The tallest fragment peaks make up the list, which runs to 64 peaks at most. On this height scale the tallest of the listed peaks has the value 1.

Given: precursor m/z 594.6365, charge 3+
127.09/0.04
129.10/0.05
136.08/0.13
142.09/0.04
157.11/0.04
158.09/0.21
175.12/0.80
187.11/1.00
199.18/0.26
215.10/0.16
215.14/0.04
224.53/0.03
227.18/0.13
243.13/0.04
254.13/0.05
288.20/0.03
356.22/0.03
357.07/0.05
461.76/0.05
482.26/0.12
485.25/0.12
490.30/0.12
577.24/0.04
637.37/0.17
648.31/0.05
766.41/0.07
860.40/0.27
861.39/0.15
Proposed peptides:
  DVNRYPDREFTTLR, confident
Monoisotopic mass: 1780.8856 Da
Intensity explained: 76%
Bond coverage: 9 of 13
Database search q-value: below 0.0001
Measured neutral mass: 1780.888 Da
Stretches of unproven order: D1-V2, N3-R4, P6-D7
Explained peaks:
* 136.08 = Imm-Y
* 157.11 = y1-H2O+
* 158.09 = y1-NH3+
* 175.12 = y1+
* 187.11 = a2+
* 215.10 = b2+
* 215.14 = int. TL
* 288.20 = y2+
* 461.76 = y7++
* 485.25 = b4+
* 490.30 = y4+
* 637.37 = y5+
* 648.31 = b5+
* 766.41 = y6+
* 860.40 = b7+

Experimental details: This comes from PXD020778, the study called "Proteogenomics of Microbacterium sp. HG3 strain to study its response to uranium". Sample origin: Microbacterium sp. Sample details: strain: HG3. Cleavage enzyme: trypsin. MS instrument: Q Exactive HF.